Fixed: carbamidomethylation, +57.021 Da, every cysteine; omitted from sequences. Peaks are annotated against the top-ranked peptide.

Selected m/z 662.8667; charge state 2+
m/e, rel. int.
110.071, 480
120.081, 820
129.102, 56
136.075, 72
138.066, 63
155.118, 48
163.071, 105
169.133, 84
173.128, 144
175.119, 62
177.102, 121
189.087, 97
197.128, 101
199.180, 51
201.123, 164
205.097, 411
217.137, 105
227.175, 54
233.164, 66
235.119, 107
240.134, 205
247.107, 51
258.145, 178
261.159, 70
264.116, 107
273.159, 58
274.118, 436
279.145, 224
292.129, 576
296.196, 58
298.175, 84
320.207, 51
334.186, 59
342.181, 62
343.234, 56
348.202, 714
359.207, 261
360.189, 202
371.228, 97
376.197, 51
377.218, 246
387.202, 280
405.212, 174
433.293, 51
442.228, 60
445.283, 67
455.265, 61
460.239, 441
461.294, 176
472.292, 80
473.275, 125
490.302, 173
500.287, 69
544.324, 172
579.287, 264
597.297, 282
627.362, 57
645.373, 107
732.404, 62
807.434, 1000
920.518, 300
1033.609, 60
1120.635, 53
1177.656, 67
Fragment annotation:
m/z 163.071: y2 +SG
m/z 264.116: y3 +T
m/z 460.239: y5 +PV
m/z 597.297: y6 +H
m/z 807.434: y8 +PI
m/z 920.518: y9 +L
m/z 1033.609: y10 +L
m/z 1120.635: y11 +S
m/z 1177.656: y12 +G
m/z 205.097: b2 +FG
m/z 292.129: b3 +S
m/z 405.212: b4 +L
m/z 442.228: y5-H2O
m/z 579.287: y6-H2O
m/z 274.118: b3-H2O
m/z 387.202: b4-H2O
m/z 500.287: b5-H2O
m/z 177.102: a2
m/z 377.218: a4
m/z 169.133: int(PV-CO)
m/z 173.128: int(SL-CO)
m/z 189.087: int(TS)
m/z 197.128: int(PV)
m/z 199.180: int(LL-CO)
m/z 201.123: int(SL)
m/z 227.175: int(LL)
m/z 235.119: int(HP)
m/z 240.134: int(GSL-H2O)
m/z 258.145: int(GSL)
m/z 298.175: int(PVT)
m/z 334.186: int(HPV)
m/z 348.202: int(PIH)
m/z 371.228: int(GSLL)
m/z 544.324: int(PIHPV)
m/z 645.373: int(PIHPVT)
m/z 110.071: immonium H
m/z 120.081: immonium F
Ranking:
* FGSLLPIHPVTSG (very high, 99%)
Modified residues: none
Chemical formula: C62H97N15O17
Calculated mass: 1323.7187 Da
Mass error: +0.1 ppm
Explained intensity: 78%
Cleavages seen: 9 of 12
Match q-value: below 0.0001
Protein match: Serine/threonine-protein phosphatase 2A activator (Ptpa, P58389)
Location: 311-323
Precursor neutral mass: 1323.719 Da
Stretches of unproven order: P6-I7, P9-V10, S12-G13

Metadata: The specimen is from Mus musculus. Whole brain lysed in RIPA, reduced, alkylated, chloroform/methanol precipitated, LysC/trypsin digested, C18 desalted; nanoLC (nanoACQUITY C18, 180 min gradient) on Q Exactive Plus, data-dependent top-20 HCD, label-free quantification. Sample details: material: whole brain; genotype: wild type (Grb2 fl/fl control). The digestion used trypsin. Precursors were fragmented using HCD; instrument: Q Exactive Plus.